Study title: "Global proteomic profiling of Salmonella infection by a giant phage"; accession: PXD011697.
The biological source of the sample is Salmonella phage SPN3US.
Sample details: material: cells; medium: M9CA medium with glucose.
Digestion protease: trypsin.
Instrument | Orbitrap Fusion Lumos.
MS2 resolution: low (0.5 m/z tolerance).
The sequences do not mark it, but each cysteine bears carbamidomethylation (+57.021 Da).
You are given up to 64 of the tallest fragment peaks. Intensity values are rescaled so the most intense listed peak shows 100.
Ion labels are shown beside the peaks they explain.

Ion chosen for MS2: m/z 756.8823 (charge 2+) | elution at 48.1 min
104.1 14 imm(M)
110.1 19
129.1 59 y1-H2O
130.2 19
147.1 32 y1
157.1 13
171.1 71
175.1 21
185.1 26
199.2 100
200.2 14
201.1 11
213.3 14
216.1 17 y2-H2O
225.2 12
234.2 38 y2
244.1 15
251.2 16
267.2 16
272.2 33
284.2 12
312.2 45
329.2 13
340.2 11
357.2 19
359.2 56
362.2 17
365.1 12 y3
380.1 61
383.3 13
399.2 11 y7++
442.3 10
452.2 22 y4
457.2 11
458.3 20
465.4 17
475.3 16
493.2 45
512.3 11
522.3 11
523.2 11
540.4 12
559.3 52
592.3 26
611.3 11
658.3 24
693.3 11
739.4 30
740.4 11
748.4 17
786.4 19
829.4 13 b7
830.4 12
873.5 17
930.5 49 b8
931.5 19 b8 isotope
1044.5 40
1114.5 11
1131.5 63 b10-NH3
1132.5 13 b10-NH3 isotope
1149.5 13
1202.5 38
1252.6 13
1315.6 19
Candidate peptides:
1) YADRPIITMSMSK | 99%
Modified residues: none; Theoretical neutral mass: 1511.7476 Da; Error: +1.6 ppm; Intensity explained: 24%; Bond coverage: 7 of 12; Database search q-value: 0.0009; Precursor neutral mass: 1511.750 Da; Residues the ladder does not order: Y1-I6